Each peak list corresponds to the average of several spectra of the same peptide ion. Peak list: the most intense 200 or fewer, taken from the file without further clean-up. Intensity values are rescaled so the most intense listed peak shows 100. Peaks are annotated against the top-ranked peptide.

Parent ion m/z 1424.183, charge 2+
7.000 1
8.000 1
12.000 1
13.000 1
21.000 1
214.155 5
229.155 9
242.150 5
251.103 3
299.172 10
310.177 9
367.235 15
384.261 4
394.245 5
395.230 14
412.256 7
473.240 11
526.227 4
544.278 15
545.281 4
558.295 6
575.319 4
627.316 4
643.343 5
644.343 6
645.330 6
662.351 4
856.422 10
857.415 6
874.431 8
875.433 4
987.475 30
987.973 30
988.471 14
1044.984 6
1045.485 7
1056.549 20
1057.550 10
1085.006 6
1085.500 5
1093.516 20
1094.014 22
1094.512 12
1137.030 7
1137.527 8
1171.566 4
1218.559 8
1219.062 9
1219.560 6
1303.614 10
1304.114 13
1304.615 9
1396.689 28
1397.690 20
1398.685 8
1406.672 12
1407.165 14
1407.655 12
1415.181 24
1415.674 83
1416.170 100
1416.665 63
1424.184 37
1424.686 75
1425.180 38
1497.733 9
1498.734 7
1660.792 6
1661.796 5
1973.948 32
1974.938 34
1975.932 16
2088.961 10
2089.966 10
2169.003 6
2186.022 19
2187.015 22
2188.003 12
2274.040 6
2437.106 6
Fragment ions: 310.18 y2, 473.24 y3, 544.28 y4, 643.34 y5, 1056.55 y8, 1171.57 y9, 1396.69 y11, 1497.73 y12, 1660.79 y13, 1973.95 y16, 987.48 y16++, 2088.96 y17, 1044.98 y17++, 2186.02 y18, 1093.52 y18++, 1137.03 y19++, 1218.56 y20++, 1303.61 y22++, 242.15 b2, 299.17 b3, 412.26 b4, 575.32 b5, 662.35 b6, 874.43 b8, 2169.00 y18-NH3, 1085.01 y18-NH3++, 394.25 b4-H2O, 395.23 b4-NH3, 558.30 b5-NH3, 644.34 b6-H2O, 645.33 b6-NH3, 856.42 b8-H2O, 214.16 a2, 384.26 a4, 1415.18 precursor-H2O++, 1415.67 precursor-NH3++, 1424.18 precursor++, 251.10 int(YS), 526.23 int(PN(+0.98)GQQ), 545.28 y4 isotope, 857.42 b8-H2O isotope, 875.43 b8 isotope, 987.97 y16++ isotope, 988.47 y16++ 2nd isotope, 1045.49 y17++ isotope, 1057.55 y8 isotope, 1085.50 y18-NH3++ isotope, 1094.01 y18++ isotope, 1094.51 y18++ 2nd isotope, 1137.53 y19++ isotope, 1219.06 y20++ isotope, 1219.56 y20++ 2nd isotope, 1304.11 y22++ isotope, 1304.62 y22++ 2nd isotope, 1397.69 y11 isotope, 1398.69 y11 2nd isotope, 1416.17 precursor-NH3++ isotope, 1416.67 precursor-NH3++ 2nd isotope, 1424.69 precursor++ isotope, 1425.18 precursor++ 2nd isotope, 1498.73 y12 isotope, 1661.80 y13 isotope, 1974.94 y16 isotope, 1975.93 y16 2nd isotope, 2089.97 y17 isotope, 2187.02 y18 isotope, 2188.00 y18 2nd isotope
Likeliest peptide: QIGIYSPN(+0.98)GQQYTPQDREQVAYYK - 0.99
Chemical formula: C127H187N33O42; Monoisotopic mass: 2846.3511 Da; Matched intensity: 93%; Cleavages seen: 16 of 23; Protein match: Pyruvate dehydrogenase E1 component (aceE, P0AFG8); Location: 535-558; Organism: Escherichia coli

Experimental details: Sample from Escherichia coli. Dissociation method: HCD.